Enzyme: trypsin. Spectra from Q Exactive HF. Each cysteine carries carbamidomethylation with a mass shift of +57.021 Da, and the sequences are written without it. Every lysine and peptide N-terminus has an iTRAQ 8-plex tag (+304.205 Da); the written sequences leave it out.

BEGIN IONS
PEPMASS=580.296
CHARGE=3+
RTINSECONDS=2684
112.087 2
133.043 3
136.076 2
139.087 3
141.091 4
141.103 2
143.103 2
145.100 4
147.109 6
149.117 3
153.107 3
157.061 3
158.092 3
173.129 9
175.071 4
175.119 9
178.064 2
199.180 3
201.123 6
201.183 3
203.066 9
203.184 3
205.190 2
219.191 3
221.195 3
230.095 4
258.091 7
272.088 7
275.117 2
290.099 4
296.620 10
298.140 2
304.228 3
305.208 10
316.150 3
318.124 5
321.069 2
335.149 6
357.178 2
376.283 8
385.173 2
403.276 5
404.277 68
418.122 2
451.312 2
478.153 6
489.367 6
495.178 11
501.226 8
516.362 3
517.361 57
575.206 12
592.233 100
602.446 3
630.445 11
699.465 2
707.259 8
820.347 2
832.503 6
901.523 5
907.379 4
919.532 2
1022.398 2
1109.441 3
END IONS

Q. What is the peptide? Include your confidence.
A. VLISDSLDPCCR
Confidence in the match: confident
Other candidates: none in contention

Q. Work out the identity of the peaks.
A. 112.087 [immonium R-NH3], 133.043 [immonium C(cam)], 158.092 [y1-NH3], 173.129 [internal IS-CO], 175.071 [internal SD-CO], 175.119 [y1], 201.123 [internal IS], 203.066 [internal SD], 230.095 [internal PC-CO], 258.091 [internal PC], 272.088 [internal SDS-H2O], 290.099 [internal SDS], 296.620 [y4²⁺], 298.140 [internal ISD-H2O], 316.150 [internal ISD], 318.124 [y2-NH3], 321.069 [internal CC], 335.149 [y2], 376.283 [a1], 404.277 [b1], 418.122 [internal PCC], 478.153 [y3-NH3], 489.367 [a2], 495.178 [y3], 517.361 [b2], 575.206 [y4-NH3], 592.233 [y4], 602.446 [a3], 630.445 [b3], 699.465 [b4-H2O], 707.259 [y5], 820.347 [y6], 832.503 [b5], 901.523 [b6-H2O], 907.379 [y7], 919.532 [b6], 1022.398 [y8], 1109.441 [y9]

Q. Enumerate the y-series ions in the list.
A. y1, y2, y3, y4, y5, y6, y7, y8 and y9.

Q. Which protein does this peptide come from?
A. D-3-phosphoglycerate dehydrogenase (A0A8C2QR59), residues 9 to 20 (not unique: other genes encoding it, 7).